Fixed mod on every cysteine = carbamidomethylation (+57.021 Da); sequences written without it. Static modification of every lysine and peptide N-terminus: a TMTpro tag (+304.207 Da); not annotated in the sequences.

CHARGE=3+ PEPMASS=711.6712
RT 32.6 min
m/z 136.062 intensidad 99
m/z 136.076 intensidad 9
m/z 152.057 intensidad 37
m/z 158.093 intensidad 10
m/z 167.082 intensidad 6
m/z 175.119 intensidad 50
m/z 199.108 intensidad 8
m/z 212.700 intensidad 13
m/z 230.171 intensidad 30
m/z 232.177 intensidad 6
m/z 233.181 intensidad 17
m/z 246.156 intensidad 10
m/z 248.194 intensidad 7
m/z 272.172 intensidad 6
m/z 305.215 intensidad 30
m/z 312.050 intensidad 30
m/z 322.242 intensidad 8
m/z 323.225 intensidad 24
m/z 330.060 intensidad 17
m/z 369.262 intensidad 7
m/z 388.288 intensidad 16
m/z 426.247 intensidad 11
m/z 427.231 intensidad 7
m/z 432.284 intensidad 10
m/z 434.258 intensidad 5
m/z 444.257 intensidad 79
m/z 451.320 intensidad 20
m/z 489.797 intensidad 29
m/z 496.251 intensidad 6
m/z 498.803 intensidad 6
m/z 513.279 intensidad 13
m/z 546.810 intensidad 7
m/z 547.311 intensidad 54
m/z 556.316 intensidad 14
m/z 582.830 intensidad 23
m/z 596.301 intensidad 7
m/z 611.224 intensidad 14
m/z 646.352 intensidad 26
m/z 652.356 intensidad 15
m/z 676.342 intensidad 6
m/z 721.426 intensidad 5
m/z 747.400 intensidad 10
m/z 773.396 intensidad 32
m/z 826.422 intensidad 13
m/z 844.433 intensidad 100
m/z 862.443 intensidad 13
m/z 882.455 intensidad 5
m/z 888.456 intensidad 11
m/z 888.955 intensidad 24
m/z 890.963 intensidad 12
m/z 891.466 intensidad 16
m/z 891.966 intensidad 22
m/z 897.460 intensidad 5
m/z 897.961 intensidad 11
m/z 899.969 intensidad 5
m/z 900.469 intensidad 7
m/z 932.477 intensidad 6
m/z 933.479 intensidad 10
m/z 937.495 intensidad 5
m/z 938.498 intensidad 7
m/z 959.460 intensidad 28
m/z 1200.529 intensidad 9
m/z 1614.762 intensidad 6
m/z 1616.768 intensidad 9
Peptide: KGS[Phospho]DDAPYS[Phospho]PTAR [very high]
Calculated mass: 2131.9838 Da; Organism: Mus musculus; Neutral mass: 2131.992 Da; Stretches of unproven order: G2-D5, A6-S9, P10-T11
Identified fragments:
ion	m/z
y1	175.119
y2	246.156
y4	444.257
b1++	369.262
b5++	596.301
y1-NH3	158.093
y4-H2O	426.247
y4-NH3	427.231
y5-H3PO4	513.279
y6-H3PO4	676.342
y7-H3PO4	773.396
y8-H3PO4	844.433
y9-H3PO4	959.460
b3-H3PO4++	432.284
b4-H3PO4++	489.797
b5-H3PO4++	547.311
b6-H3PO4++	582.830
internal-PT	199.108
imm(Y)	136.076
tag ion	305.215

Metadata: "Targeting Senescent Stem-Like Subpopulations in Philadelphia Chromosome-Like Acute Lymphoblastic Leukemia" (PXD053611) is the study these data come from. Material from Mus musculus was analysed. Sample details: run type: fraction series; material: leukemia cells from xenograft; health: CRLF2-rearranged Ph-like B-cell acute lymphoblastic leukemia; treatment: ruxolitinib in vivo; extract: TiO2 phosphopeptide enrichment; mixed channels: ruxolitinib 0, 3, 7, 28, 56 days in two xenograft models; fraction: 3. The peptides result from digestion with trypsin. Instrument: Q Exactive HF, HCD.